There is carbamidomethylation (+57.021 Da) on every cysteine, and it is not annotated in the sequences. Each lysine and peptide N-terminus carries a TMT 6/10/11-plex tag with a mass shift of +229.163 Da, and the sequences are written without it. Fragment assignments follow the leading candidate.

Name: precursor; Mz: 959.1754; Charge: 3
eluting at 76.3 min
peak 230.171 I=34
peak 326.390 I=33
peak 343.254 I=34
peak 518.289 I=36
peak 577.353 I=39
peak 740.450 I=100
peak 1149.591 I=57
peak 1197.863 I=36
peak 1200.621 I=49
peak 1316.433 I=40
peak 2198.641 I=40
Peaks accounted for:
y3	577.353
y8	1149.591
b1	343.254
b5	740.450
b9	1200.621
intact tag	230.171
Likeliest peptide: LPQTATETEVLQSVTEVNENSK
Estimated probability: 60%
Other contenders: anything else (prob. 40%)
Observed mass: 2874.504 Da

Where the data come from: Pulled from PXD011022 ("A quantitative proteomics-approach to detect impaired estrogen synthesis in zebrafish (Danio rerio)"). The specimen is from Danio rerio. Experimental condition: material: liver; time: 21 days exposure. The peptides come from proteins digested with trypsin. Tandem mass spectra were obtained on Q Exactive.